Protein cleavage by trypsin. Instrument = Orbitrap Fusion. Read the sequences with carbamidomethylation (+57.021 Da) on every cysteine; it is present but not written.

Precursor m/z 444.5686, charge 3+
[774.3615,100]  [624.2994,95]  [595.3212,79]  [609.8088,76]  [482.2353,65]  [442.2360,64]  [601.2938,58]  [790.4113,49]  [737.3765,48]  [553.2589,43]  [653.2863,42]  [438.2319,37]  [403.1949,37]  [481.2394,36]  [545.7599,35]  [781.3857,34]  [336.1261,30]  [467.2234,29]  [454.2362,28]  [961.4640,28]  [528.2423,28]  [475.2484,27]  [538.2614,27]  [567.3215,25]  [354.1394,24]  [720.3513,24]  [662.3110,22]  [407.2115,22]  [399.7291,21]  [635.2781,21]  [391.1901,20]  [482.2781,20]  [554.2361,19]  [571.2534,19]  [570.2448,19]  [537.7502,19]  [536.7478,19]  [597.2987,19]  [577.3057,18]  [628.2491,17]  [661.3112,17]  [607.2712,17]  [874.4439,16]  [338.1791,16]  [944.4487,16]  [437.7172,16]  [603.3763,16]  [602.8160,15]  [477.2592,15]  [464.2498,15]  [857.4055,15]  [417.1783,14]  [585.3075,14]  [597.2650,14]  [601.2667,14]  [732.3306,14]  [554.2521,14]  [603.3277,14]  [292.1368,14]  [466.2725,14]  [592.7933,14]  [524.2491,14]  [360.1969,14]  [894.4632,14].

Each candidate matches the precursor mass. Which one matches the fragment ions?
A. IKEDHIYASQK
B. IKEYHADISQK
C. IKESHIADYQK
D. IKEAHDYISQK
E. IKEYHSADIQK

Option C, IKESHIADYQK.

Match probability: 0.99
Peak assignments: y5 624.30, b5 595.32, y10^2 609.81, internal KESH 482.24, y10-NH3^2 601.29, y6 737.38, y4 553.26, y3 438.23, y8^2 481.24, y9^2 545.76, internal ESH-H2O 336.13, internal ESHI 467.22, y8 961.46, a5 567.32, internal ESH 354.14, y6-NH3 720.35, y9-H2O^2 536.75, b5-H2O 577.31, y5-NH3 607.27, y7 874.44, internal SHI 338.18, y8-NH3 944.45, y7^2 437.72, y7-NH3 857.41, y6-H2O^2 360.20, b8 894.46